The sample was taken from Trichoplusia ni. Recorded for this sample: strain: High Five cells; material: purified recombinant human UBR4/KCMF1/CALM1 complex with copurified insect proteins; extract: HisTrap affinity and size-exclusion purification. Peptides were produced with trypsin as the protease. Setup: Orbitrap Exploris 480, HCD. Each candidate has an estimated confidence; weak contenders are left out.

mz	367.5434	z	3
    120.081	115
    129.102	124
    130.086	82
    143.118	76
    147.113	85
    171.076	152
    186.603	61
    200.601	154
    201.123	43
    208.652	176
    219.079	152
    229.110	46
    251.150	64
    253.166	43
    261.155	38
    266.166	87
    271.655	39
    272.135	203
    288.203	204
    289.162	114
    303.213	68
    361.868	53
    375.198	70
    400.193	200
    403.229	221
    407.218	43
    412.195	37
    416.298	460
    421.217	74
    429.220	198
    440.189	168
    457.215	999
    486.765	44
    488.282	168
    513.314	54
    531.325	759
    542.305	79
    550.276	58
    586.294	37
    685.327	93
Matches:
1. RDQGIDIRK - firm, 99%
PTMs: none | Formula: C45H81N17O15 | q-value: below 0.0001 | Species: Trichoplusia ni | Measured neutral mass: 1099.608 Da | Order not shown by the fragments: R1-D2
Explained peaks:
    120.081	115 [unassigned]
    129.102	124 [y1-H2O]
    130.086	82 [y1-NH3]
    143.118	76 [unassigned]
    147.113	85 [y1]
    171.076	152 [unassigned]
    186.603	61 [unassigned]
    200.601	154 [b3(2+)]
    201.123	43 [unassigned]
    208.652	176 [y3(2+)]
    219.079	152 [unassigned]
    229.110	46 [b4(2+)]
    251.150	64 [unassigned]
    253.166	43 [unassigned]
    261.155	38 [unassigned]
    266.166	87 [y4(2+)]
    271.655	39 [unassigned]
    272.135	203 [b2]
    288.203	204 [unassigned]
    289.162	114 [unassigned]
    303.213	68 [y2]
    361.868	53 [prec-NH3(3+)]
    375.198	70 [unassigned]
    400.193	200 [b3]
    403.229	221 [unassigned]
    407.218	43 [unassigned]
    412.195	37 [unassigned]
    416.298	460 [y3]
    421.217	74 [unassigned]
    429.220	198 [a4]
    440.189	168 [b4-NH3]
    457.215	999 [b4]
    486.765	44 [unassigned]
    488.282	168 [unassigned]
    513.314	54 [y4-H2O]
    531.325	759 [y4]
    542.305	79 [unassigned]
    550.276	58 [unassigned]
    586.294	37 [unassigned]
    685.327	93 [b6]